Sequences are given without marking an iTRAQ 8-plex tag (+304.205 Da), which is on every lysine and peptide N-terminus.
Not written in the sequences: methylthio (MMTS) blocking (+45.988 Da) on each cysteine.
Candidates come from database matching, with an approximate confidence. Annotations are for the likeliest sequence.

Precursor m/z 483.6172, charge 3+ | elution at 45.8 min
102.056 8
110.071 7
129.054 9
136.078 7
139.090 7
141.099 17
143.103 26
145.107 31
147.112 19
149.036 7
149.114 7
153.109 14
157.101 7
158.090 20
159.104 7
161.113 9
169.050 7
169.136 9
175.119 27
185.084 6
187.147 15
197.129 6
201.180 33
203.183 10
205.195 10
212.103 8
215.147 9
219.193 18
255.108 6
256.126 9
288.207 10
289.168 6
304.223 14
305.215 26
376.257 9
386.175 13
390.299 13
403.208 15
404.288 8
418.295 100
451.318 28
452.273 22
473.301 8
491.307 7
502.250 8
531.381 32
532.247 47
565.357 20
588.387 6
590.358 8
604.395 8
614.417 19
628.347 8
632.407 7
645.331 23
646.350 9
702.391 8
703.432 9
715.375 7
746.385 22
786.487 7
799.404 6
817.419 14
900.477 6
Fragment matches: 102.06 is immonium E, 158.09 is y1-17, 175.12 is y1, 305.22 is tag ion, 386.18 is y3-17, 390.30 is a1, 403.21 is y3, 418.30 is b1, 531.38 is b2, 532.25 is y4, 614.42 is b3-18, 645.33 is y5, 746.39 is y6, 799.40 is y7-18, 817.42 is y7
Possible peptides:
  ILTATIENNR	very high, 99%
PTMs: only the fixed ones
Calculated monoisotopic mass: 1447.8301 Da
Precursor error: -0.3 ppm
Intensity explained: 42%
Cleavages seen: 8 of 9
Protein match: Keratin, type I cytoskeletal 13 (KRT13, P13646)
Protein positions: 166-175
Protein's organism: Homo sapiens
Observed mass: 1447.830 Da
Residues the ladder does not order: none

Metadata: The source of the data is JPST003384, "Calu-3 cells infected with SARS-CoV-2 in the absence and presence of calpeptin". Biological source: Homo sapiens. Recorded for this sample: strain: Calu-3; material: cells. Protein cleavage by trypsin. Instrument: TripleTOF 5600.